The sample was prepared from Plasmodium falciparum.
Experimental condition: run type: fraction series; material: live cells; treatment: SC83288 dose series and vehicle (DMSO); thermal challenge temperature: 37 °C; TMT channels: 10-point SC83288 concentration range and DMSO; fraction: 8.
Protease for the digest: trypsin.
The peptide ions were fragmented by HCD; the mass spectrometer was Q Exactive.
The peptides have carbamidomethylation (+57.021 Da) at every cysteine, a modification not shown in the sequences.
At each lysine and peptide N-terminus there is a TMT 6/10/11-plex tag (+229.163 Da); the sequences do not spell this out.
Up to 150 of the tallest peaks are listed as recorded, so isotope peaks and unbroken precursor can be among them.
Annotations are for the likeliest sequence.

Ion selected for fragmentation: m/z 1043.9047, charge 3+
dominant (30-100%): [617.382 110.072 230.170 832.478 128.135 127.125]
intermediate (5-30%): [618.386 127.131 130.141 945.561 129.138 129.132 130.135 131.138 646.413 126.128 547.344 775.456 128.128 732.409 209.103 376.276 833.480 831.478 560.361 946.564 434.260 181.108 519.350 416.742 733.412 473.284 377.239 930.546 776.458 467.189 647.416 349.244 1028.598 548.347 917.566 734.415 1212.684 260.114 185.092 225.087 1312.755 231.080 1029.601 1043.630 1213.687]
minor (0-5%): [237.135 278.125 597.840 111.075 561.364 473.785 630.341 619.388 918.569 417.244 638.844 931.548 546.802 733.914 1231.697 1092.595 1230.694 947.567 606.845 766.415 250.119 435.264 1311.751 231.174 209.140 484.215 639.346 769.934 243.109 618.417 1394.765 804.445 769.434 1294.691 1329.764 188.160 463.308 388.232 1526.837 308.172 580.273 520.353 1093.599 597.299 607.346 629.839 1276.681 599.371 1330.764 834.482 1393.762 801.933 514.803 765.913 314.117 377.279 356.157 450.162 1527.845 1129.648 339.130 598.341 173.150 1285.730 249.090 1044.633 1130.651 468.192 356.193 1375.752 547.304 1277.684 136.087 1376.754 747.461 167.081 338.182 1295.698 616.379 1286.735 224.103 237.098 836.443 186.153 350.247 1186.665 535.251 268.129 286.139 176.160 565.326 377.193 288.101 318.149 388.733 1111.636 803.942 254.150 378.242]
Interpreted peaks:
- y4, 617.382
- immonium H, 110.072
- tag ion, 230.170
- b6, 832.478
- tag reporter, 128.135
- tag reporter, 127.125
- y4 iso1, 618.386
- tag reporter, 127.131
- tag reporter, 130.141
- b7, 945.561
- tag reporter, 129.138
- tag reporter, 129.132
- tag reporter, 130.135
- tag reporter, 131.138
- b4, 646.413
- tag reporter, 126.128
- b3, 547.344
- b5, 775.456
- tag reporter, 128.128
- y5, 732.409
- internal HA, 209.103
- y1, 376.276
- b6 iso1, 833.480
- y6, 831.478
- y3, 560.361
- b7 iso1, 946.564
- b2, 434.260
- internal HA-28, 181.108
- a3, 519.350
- y5 iso1, 733.412
- b1, 377.239
- y7, 930.546
- b5 iso1, 776.458
- b4 iso1, 647.416
- a1, 349.244
- b3 iso1, 548.347
- a7, 917.566
- y5 iso2, 734.415
- internal PS, 185.092
- internal VH, 237.135
- immonium H iso1, 111.075
- y3 iso1, 561.364
- y4 iso2, 619.388
- a7 iso1, 918.569
- y7 iso1, 931.548
- b7 iso2, 947.567
- b2 iso1, 435.264
- tag ion iso1, 231.174
- internal VH-28, 209.140
- internal NQ, 243.109
- a4, 618.417
- y2, 463.308
- y13-18, 1526.837
- internal VHA, 308.172
- a3 iso1, 520.353
- b23-18^2, 1276.681
- y4-18, 599.371
- b6 iso2, 834.482
- y1 iso1, 377.279
- y13-18 iso1, 1527.845
- y10, 1285.730
- internal NQL, 356.193
- a5, 747.461
- internal PS-18, 167.081
- internal TVH, 338.182
- y10 iso1, 1286.735
- a1 iso1, 350.247
- internal VEG-18, 268.129
- internal VEG, 286.139
- b1 iso1, 378.242
Potential peptides:
- FGIVEGLMTTVHASTANQLVVDGPSK, confident
PTMs: only the fixed ones | Elemental formula: C133[13C]8H231N33[15N]2O42S | Calculated mass: 3128.6946 Da | Precursor error: -0.7 ppm | Intensity explained: 78% | Precursor neutral mass: 3128.692 Da | Residues the ladder does not order: M8-A16, N17-L19